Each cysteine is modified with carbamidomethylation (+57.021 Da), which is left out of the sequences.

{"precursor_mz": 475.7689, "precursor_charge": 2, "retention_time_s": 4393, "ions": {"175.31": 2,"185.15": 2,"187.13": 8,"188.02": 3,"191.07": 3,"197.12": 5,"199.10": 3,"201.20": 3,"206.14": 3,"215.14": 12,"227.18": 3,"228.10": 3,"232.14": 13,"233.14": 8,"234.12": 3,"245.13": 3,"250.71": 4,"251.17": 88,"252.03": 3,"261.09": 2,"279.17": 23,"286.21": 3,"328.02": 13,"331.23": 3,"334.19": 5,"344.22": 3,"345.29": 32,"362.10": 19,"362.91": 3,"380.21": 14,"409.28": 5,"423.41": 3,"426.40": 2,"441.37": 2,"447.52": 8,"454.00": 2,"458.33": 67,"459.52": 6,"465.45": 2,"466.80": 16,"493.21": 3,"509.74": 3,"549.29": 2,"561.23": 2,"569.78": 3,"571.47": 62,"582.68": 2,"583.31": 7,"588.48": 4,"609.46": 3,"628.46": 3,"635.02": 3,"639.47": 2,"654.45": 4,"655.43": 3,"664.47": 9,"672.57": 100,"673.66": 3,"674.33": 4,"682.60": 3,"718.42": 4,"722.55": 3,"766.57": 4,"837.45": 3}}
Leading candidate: DYTLLLGR
Match confidence: 0.99
Molecular formula: C43H71N11O13; Monoisotopic mass: 949.5233 Da; Precursor mass error: -0.0 ppm; Share of listed intensity explained: 75%; Protein match: Midasin (Mdn1, A2ANY6); Measured neutral mass: 949.523 Da; Order taken from the database: D1-Y2
Matched peaks: [(175.31, "y1"), (232.14, "y2"), (345.29, "y3"), (458.33, "y4"), (571.47, "y5"), (672.57, "y6"), (279.17, "b2"), (380.21, "b3"), (493.21, "b4"), (215.14, "y2-17"), (441.37, "y4-17"), (654.45, "y6-18"), (328.02, "y6-18^2+"), (261.09, "b2-18"), (362.10, "b3-18"), (251.17, "a2"), (466.80, "precursor-18^2+"), (362.91, "b3-18 isotope"), (459.52, "y4 isotope"), (673.66, "y6 isotope")]

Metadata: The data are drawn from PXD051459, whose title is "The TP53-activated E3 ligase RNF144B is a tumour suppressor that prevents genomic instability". Sample: Mus musculus. The study asks which proteins the TP53 target E3 ubiquitin ligase RNF144B controls during suppression of transformation. Oncogene-expressing (E1A and HRas G12V) mouse embryonic fibroblasts carrying a control shRNA against Renilla luciferase or an shRNA against Rnf144b were compared by label-free steady-state proteomics in three biological replicates each. Recorded for this sample: material: oncogene-expressing (E1A, HRas G12V) mouse embryonic fibroblasts; genotype: Rnf144b knockdown (shRNA); medium: DMEM with 10% FBS. Proteolytic enzyme: trypsin. Acquisition details: instrument Orbitrap Eclipse, fragmentation HCD. Fragment masses are of low resolution, good to about 0.5 m/z.